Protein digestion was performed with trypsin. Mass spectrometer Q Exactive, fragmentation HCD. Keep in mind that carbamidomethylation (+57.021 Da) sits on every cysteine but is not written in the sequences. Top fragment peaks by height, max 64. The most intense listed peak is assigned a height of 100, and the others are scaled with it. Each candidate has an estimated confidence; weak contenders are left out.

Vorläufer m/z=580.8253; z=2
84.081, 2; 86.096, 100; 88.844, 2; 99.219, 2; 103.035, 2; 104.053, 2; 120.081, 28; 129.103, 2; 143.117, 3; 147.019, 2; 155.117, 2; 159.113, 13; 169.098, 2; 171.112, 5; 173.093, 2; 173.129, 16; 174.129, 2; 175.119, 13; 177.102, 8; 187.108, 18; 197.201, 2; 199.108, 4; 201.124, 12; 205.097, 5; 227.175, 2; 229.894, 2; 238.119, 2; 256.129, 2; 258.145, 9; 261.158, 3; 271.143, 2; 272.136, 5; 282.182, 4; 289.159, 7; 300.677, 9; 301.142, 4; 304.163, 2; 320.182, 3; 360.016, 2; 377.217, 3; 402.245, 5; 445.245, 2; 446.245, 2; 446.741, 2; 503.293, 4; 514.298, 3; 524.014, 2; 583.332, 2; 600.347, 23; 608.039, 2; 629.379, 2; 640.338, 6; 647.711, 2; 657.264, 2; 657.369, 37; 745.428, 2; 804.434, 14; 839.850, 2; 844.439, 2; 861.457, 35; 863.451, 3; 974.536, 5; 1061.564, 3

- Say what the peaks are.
  86.10  Imm-L/I
657.37  y6
861.46  y8
120.08  Imm-F
600.35  y5
187.11  b2
173.13  SI-CO internal
804.43  y7
159.11  a2
175.12  y1
201.12  SI internal
300.68  y5²⁺
258.15  SIG internal
177.10  GF-CO internal
289.16  y2
640.34  b7-H2O
205.10  GF internal
974.54  y9
402.25  y3
171.11  IG internal
272.14  y2-NH3
503.29  y4
199.11  PT internal
282.18  b3-H2O
1061.56  y10
143.12  IG-CO internal
320.18  y6-H2O²⁺
256.13  GPT internal
169.10  b2-H2O
844.44  y8-NH3
238.12  GPT-H2O internal

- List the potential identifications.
  VSIGFGPTINR
Chance of being right: 99%

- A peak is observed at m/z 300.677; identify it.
  What appears at m/z 300.677 is y5²⁺, namely the last 5 residues (PTINR), charge 2+.

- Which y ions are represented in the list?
  y1, y2, y3, y4, y5, y6, y7, y8, y9 and y10.